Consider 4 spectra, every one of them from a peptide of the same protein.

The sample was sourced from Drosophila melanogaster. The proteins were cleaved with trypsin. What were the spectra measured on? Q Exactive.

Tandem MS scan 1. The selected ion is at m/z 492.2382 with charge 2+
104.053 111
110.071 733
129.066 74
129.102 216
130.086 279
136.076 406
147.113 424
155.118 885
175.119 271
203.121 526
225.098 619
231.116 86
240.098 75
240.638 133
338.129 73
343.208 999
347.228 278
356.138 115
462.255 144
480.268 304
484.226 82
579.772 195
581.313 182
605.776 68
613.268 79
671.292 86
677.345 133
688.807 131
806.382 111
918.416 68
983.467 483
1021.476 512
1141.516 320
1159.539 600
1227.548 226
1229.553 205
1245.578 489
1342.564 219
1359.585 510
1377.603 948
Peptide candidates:
1. [Gln->pyro-Glu]-QQYTHPAR	0.99
Fragment ions:
104.053 111 unknown
110.071 733 imm H
129.066 74 unknown
129.102 216 unknown
130.086 279 unknown
136.076 406 imm Y
147.113 424 unknown
155.118 885 unknown
175.119 271 y1+
203.121 526 unknown
225.098 619 unknown
231.116 86 unknown
240.098 75 b2+
240.638 133 y4++
338.129 73 unknown
343.208 999 y3+
347.228 278 unknown
356.138 115 unknown
462.255 144 unknown
480.268 304 y4+
484.226 82 unknown
579.772 195 unknown
581.313 182 y5+
605.776 68 unknown
613.268 79 unknown
671.292 86 unknown
677.345 133 unknown
688.807 131 unknown
806.382 111 unknown
918.416 68 unknown
983.467 483 parent+
1021.476 512 unknown
1141.516 320 unknown
1159.539 600 unknown
1227.548 226 unknown
1229.553 205 unknown
1245.578 489 unknown
1342.564 219 unknown
1359.585 510 unknown
1377.603 948 unknown
Probable second peptide in the scan: VMSHSQENTDSIK, 3+, precursor 492.56. Ions: y1+ 147.11, b2+ 231.12, y3+ 347.23, y4+ 462.26, y6+ 677.35, y9+ 1021.48, y11+ 1245.58

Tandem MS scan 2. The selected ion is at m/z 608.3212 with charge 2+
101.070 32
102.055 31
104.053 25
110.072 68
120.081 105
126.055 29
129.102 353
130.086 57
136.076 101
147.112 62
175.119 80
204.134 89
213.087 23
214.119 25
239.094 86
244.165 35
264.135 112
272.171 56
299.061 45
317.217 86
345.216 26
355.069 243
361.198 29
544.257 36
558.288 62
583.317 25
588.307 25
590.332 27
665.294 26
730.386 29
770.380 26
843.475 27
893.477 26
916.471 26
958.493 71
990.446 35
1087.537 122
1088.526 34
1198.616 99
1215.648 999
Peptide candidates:
1. KEDLFHELGK	0.99
Fragment ions:
101.070 32 unknown
102.055 31 imm E
104.053 25 unknown
110.072 68 imm H
120.081 105 imm F
126.055 29 unknown
129.102 353 y1-H2O+
130.086 57 y1-NH3+
136.076 101 unknown
147.112 62 y1+
175.119 80 unknown
204.134 89 y2+
213.087 23 unknown
214.119 25 unknown
239.094 86 unknown
244.165 35 unknown
264.135 112 unknown
272.171 56 unknown
299.061 45 unknown
317.217 86 y3+
345.216 26 unknown
355.069 243 unknown
361.198 29 unknown
544.257 36 unknown
558.288 62 unknown
583.317 25 y5+
588.307 25 unknown
590.332 27 unknown
665.294 26 unknown
730.386 29 y6+
770.380 26 b6+
843.475 27 y7+
893.477 26 unknown
916.471 26 unknown
958.493 71 y8+
990.446 35 unknown
1087.537 122 y9+
1088.526 34 unknown
1198.616 99 unknown
1215.648 999 unknown

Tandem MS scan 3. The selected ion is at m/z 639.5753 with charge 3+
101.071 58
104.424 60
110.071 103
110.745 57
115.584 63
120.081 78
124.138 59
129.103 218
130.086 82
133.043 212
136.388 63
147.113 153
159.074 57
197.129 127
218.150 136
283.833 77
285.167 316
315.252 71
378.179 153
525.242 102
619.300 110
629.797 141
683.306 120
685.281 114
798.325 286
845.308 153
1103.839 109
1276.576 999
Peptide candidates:
1. RQPEGDDC[Carbamidomethyl]NC[Carbamidomethyl]C[Carbamidomethyl]FC[Carbamidomethyl]AK	0.99
Fragment ions:
101.071 58 imm Q
104.424 60 unknown
110.071 103 unknown
110.745 57 unknown
115.584 63 unknown
120.081 78 imm F
124.138 59 unknown
129.103 218 y1-H2O+
130.086 82 y1-NH3+
133.043 212 imm C(cam)
136.388 63 unknown
147.113 153 y1+
159.074 57 unknown
197.129 127 unknown
218.150 136 y2+
283.833 77 unknown
285.167 316 b2+
315.252 71 unknown
378.179 153 y3+
525.242 102 y4+
619.300 110 unknown
629.797 141 unknown
683.306 120 b6+
685.281 114 y5+
798.325 286 b7+
845.308 153 y6+
1103.839 109 unknown
1276.576 999 unknown

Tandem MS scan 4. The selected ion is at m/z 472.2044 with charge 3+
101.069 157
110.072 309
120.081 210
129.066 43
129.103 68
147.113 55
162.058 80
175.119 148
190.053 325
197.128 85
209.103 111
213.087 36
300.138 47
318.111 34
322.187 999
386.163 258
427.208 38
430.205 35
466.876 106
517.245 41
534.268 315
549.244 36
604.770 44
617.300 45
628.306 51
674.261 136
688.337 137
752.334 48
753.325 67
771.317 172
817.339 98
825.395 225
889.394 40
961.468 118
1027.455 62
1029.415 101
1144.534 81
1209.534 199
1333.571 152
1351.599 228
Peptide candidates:
1. [Acetyl]-M[Oxidation]QAHHAM[Oxidation]PDFR	0.99
Fragment ions:
101.069 157 imm Q
110.072 309 imm H
120.081 210 imm F
129.066 43 unknown
129.103 68 unknown
147.113 55 unknown
162.058 80 a1+
175.119 148 y1+
190.053 325 b1+
197.128 85 unknown
209.103 111 AH internal
213.087 36 PD internal
300.138 47 unknown
318.111 34 b2+
322.187 999 y2+
386.163 258 unknown
427.208 38 unknown
430.205 35 unknown
466.876 106 unknown
517.245 41 y4-NH3+
534.268 315 y4+
549.244 36 y9++
604.770 44 y10-NH3++
617.300 45 y5-CH4SO+
628.306 51 unknown
674.261 136 unknown
688.337 137 y6-CH4SO+
752.334 48 y6+
753.325 67 unknown
771.317 172 unknown
817.339 98 b7-CH4SO+
825.395 225 y7-CH4SO+
889.394 40 y7+
961.468 118 unknown
1027.455 62 unknown
1029.415 101 b9-CH4SO+
1144.534 81 unknown
1209.534 199 unknown
1333.571 152 unknown
1351.599 228 unknown

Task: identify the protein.
LP03867p (Dmel\CG3517, Q9VDW9).

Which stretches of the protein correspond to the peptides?
MQAHHAMPDFR (1-11), KEDLFHELGK (104-113), RQPEGDDCNCCFCAK (205-219), QQYTHPAR (254-261).

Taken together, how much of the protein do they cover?
The peptides cover 44 of the 382 residues, i.e. 12%.